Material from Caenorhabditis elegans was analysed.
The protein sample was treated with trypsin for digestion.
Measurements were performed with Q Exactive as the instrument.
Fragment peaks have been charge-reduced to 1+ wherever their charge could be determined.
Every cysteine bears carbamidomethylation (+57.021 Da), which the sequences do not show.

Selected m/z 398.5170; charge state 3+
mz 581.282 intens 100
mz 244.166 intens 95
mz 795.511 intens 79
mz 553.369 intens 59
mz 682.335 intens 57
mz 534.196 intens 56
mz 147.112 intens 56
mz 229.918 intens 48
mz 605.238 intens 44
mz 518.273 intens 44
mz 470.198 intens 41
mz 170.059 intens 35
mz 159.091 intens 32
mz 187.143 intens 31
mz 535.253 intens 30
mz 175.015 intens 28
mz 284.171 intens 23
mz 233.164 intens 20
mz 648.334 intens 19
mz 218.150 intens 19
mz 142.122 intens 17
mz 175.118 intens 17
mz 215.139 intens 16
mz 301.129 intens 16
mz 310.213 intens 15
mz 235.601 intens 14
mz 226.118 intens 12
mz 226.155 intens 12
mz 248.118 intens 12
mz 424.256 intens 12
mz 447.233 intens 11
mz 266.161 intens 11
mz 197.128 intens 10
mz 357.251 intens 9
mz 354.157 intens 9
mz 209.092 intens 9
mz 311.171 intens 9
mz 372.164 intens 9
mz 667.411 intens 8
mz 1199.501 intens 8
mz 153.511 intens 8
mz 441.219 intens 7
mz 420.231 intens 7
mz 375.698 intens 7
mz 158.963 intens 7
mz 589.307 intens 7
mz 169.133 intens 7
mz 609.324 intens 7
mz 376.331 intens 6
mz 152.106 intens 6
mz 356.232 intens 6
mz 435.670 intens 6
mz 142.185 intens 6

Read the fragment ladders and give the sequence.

The precursor ion (m/z 398.5170, charge 3+) has a neutral mass of 1192.529 Da.

y ions in order from the C-terminus, measured from water plus a proton (19.018):
y1 147.112: +128.094 = K
y2 284.171: +137.059 = H
y3 447.233: +163.062 = Y
y4 518.273: +71.040 = A
y5 589.307: +71.034 = A
The whole peptide (MH+) lies 604.23 above the last y ion, matching an unread stretch

Start at 1.007 (a proton) and follow the b series from the N-terminus:
b 534.196: +533.189 = an unread stretch
b 605.238: +71.042 = A

These singly charged ions give only part of the sequence: [533.189]AAAYHK.

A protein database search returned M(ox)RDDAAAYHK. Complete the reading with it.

M(ox)RDD accounts for the 533.189 gap (calc. 533.190).
Whole peptide: calculated 1192.530 Da, measured 1192.529.

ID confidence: secure, 99%
Ions assigned: 147.112 y1+; 266.161 y2-H2O+; 284.171 y2+; 447.233 y3+; 470.198 b4-CH4SO+; 518.273 y4+; 534.196 b4+; 589.307 y5+; 605.238 b5+